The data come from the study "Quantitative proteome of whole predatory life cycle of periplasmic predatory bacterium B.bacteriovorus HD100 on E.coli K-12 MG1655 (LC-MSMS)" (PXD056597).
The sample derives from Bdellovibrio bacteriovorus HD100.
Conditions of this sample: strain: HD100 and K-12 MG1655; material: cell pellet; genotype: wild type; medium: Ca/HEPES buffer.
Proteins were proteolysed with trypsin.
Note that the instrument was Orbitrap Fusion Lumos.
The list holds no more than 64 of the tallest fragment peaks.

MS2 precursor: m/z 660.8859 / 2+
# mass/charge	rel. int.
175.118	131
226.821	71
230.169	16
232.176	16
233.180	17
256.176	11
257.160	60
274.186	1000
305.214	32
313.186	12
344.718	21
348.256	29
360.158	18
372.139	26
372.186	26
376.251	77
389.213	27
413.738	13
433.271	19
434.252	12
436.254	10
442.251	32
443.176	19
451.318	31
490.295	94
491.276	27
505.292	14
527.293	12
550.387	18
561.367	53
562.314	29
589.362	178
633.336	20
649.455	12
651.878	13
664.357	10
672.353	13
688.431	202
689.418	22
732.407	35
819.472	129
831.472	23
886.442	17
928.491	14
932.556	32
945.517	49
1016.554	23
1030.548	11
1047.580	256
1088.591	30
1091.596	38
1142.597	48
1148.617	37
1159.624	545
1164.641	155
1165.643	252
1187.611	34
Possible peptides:
* [+304.2071]-ANVVMIDVR [almost certain, 99%]
Elemental formula: C51[13C]7H102N14[15N]2O16S | Monoisotopic mass: 1319.7556 Da | Explained intensity: 61% | Taxon: Bdellovibrio bacteriovorus | Precursor neutral mass: 1319.757 Da | Order not fixed by the main ion series: none
Annotation: 175.118 y1, 274.186 y2, 389.213 y3, 633.336 y5, 732.407 y6, 831.472 y7, 945.517 y8, 376.251 b1, 490.295 b2, 589.362 b3, 688.431 b4, 819.472 b5, 932.556 b6, 1047.580 b7, 256.176 y2-H2O, 257.160 y2-NH3, 372.186 y3-NH3, 928.491 y8-NH3, 1030.548 b7-NH3, 348.256 a1, 561.367 a3, 651.878 prec-H2O^2+, 313.186 int. NVV, 360.158 int. MID, 305.214 whole tag